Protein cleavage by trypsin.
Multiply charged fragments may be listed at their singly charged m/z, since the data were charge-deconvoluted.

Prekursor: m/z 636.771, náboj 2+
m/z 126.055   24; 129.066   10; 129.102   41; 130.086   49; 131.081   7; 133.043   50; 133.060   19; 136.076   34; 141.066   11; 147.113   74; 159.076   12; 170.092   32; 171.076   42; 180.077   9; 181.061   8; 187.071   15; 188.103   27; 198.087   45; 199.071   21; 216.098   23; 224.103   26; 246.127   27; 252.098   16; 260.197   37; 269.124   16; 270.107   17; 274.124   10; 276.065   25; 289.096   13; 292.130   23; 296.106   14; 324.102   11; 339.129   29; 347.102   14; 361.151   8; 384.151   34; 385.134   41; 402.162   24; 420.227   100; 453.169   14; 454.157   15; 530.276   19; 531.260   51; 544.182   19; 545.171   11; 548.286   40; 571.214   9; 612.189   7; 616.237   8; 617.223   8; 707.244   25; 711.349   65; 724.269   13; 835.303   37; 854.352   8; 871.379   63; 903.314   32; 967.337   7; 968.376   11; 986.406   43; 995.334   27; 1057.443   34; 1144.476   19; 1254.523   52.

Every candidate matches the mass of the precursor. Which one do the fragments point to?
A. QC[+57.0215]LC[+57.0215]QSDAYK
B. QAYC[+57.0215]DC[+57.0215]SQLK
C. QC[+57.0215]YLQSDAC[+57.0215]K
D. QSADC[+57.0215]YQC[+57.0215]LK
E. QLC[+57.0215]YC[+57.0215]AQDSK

D. Match counts for b and y ions: 4 for A, 3 for B, 3 for C, 11 for D and 3 for E.

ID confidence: near certain
Annotation: 147.113 (y(1)), 260.197 (y(2)), 420.227 (y(3)), 548.286 (y(4)), 711.349 (y(5)), 871.379 (y(6)), 986.406 (y(7)), 1057.443 (y(8)), 1144.476 (y(9)), 216.098 (b(2)), 402.162 (b(4)), 129.102 (y(1)-H2O), 130.086 (y(1)-NH3), 530.276 (y(4)-H2O), 531.260 (y(4)-NH3), 854.352 (y(6)-NH3), 198.087 (b(2)-H2O), 199.071 (b(2)-NH3), 269.124 (b(3)-H2O), 270.107 (b(3)-NH3), 384.151 (b(4)-H2O), 385.134 (b(4)-NH3), 544.182 (b(5)-H2O), 545.171 (b(5)-NH3), 707.244 (b(6)-H2O), 835.303 (b(7)-H2O), 995.334 (b(8)-H2O), 188.103 (a(2)), 131.081 (internal-SA-CO), 141.066 (internal-SA-H2O), 159.076 (internal-SA), 187.071 (internal-AD), 246.127 (internal-C[+57.0215]L-CO), 274.124 (internal-C[+57.0215]L), 276.065 (internal-DC[+57.0215]), 289.096 (internal-QC[+57.0215]), 292.130 (internal-YQ), 296.106 (internal-C[+57.0215]Y-CO), 324.102 (internal-C[+57.0215]Y), 347.102 (internal-ADC[+57.0215]), 612.189 (internal-C[+57.0215]YQC[+57.0215]), 133.043 (Imm-C(cam)), 136.076 (Imm-Y)